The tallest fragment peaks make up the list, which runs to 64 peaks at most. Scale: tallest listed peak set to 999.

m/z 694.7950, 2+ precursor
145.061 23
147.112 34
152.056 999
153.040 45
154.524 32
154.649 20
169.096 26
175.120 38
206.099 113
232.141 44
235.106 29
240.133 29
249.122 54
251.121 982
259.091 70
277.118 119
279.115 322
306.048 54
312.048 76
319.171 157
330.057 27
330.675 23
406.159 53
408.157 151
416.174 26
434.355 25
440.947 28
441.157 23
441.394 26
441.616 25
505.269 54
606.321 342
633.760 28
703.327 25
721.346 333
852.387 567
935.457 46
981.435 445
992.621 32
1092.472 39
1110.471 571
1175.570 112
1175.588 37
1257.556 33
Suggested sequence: MFEEMDTSVSGR (0.99)
Chemical formula: C56H89N15O22S2; Monoisotopic mass: 1387.5748 Da; Mass error: +0.5 ppm; Order taken from the database: S8-V9
Peak identities: 175.12 = y1, 232.14 = y2, 319.17 = y3, 505.27 = y5, 606.32 = y6, 721.35 = y7, 852.39 = y8, 981.44 = y9, 1110.47 = y10, 1257.56 = y11, 279.12 = b2, 408.16 = b3, 703.33 = y7-H2O, 1092.47 = y10-H2O, 251.12 = a2, 145.06 = internal SG, 249.12 = internal FE-CO, 259.09 = internal EE, 277.12 = internal FE, 406.16 = internal FEE

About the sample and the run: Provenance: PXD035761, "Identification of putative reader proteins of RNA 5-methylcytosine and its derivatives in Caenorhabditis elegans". Sample organism: Caenorhabditis elegans. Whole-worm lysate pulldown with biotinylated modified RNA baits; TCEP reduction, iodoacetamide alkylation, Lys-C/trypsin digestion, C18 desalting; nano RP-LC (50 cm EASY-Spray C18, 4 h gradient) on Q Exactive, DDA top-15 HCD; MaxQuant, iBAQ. The peptides result from digestion with trypsin. Which instrument? Q Exactive. Note that fragments of known charge are reported as if singly charged.